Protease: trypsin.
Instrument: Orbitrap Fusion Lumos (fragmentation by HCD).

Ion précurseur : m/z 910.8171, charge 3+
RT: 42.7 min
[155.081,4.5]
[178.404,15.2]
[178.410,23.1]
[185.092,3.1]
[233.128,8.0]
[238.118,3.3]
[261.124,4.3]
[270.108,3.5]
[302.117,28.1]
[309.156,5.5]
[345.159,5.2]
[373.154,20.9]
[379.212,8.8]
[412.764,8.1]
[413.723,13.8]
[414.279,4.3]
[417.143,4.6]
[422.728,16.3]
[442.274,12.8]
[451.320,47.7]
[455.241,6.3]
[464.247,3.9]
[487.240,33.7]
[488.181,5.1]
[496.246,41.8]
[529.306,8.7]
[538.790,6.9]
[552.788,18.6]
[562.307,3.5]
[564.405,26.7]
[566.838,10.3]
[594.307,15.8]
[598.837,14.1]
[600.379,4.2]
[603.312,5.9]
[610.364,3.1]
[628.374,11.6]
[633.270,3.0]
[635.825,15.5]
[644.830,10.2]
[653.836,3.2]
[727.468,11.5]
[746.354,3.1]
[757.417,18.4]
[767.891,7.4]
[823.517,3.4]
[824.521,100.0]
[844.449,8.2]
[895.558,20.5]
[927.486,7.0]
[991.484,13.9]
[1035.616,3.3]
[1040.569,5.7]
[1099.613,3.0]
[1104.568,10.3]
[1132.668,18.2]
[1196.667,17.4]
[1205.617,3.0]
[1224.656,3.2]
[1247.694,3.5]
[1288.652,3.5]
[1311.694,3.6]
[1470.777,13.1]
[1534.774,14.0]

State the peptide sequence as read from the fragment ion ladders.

The precursor m/z of 910.8171 at charge 3+ translates to a neutral mass of 2729.429 Da.

The y-ion series, read from the C-terminus, with a start of 19.018 (water plus a proton):
y1 451.320: +432.302 = K(+304.21)
y2 564.405: +113.085 = L/I
y3 727.468: +163.063 = Y
y4 824.521: +97.053 = P
y5 895.558: +71.037 = A
y7 1099.613: +204.055 = a gap, perhaps G + M(+15.99)
y8 1196.667: +97.054 = P
y9 1311.694: +115.027 = D
Last y ion to MH+: 1418.74 = residues not identified by this step

From the N-terminus, the b series, with one proton (1.007) as its origin:
b1 442.274: +441.267 = H with the terminal +304.21
b2 529.306: +87.032 = S
b3 628.374: +99.068 = V
b4 757.417: +129.043 = E
b5 844.449: +87.032 = S
b6 991.484: +147.035 = M(+15.99)
b7 1104.568: +113.084 = L/I
b8 1205.617: +101.049 = T
b(n) 1534.774: +329.157 = residues not identified by this step

Given the precursor mass, the b ion at 1205.617 and the y ion at 1311.694 break bonds that are 214.13 apart: a gap, perhaps L/I + T

These singly charged ions give only part of the sequence: [+304.2071]-HSVESM[+15.9949]LT[214.13 Da]DP[204.055 Da]APYLK[+304.2071]. Leu and Ile weigh the same, so both are written L.

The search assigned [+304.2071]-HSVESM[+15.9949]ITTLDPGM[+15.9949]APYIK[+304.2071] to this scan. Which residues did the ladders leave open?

214.13: TL, 214.132 by calculation
204.055: GM[+15.9949], 204.057 by calculation
Calculated mass 2729.427 Da; observed 2729.429 Da.

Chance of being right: 99%
Identified fragments:
| m/z | ion |
|---|---|
| 155.081 | int PG |
| 233.128 | int PY-CO |
| 261.124 | int PY |
| 270.108 | int DPG |
| 302.117 | int PGM[+15.9949] |
| 373.154 | int PGM[+15.9949]A |
| 379.212 | b4^2 |
| 412.764 | y4^2 |
| 413.723 | b5-H2O^2 |
| 414.279 | a1 |
| 417.143 | int DPGM[+15.9949] |
| 422.728 | b5^2 |
| 442.274 | b1 |
| 451.320 | y1 |
| 487.240 | b6-H2O^2 |
| 496.246 | b6^2 |
| 529.306 | b2 |
| 552.788 | b7^2 |
| 564.405 | y2 |
| 566.838 | y8-CH4SO^2 |
| 594.307 | b8-H2O^2 |
| 598.837 | y8^2 |
| 600.379 | a3 |
| 603.312 | b8^2 |
| 610.364 | b3-H2O |
| 628.374 | b3 |
| 633.270 | int PGM[+15.9949]APY |
| 644.830 | b9-H2O^2 |
| 653.836 | b9^2 |
| 727.468 | y3 |
| 757.417 | b4 |
| 767.891 | b11^2 |
| 824.521 | y4 |
| 844.449 | b5 |
| 895.558 | y5 |
| 927.486 | b6-CH4SO |
| 991.484 | b6 |
| 1035.616 | y7-CH4SO |
| 1040.569 | b7-CH4SO |
| 1099.613 | y7 |
| 1104.568 | b7 |
| 1132.668 | y8-CH4SO |
| 1196.667 | y8 |
| 1205.617 | b8 |
| 1247.694 | y9-CH4SO |
| 1288.652 | b9-H2O |
| 1311.694 | y9 |
| 1470.777 | b11-CH4SO |
| 1534.774 | b11 |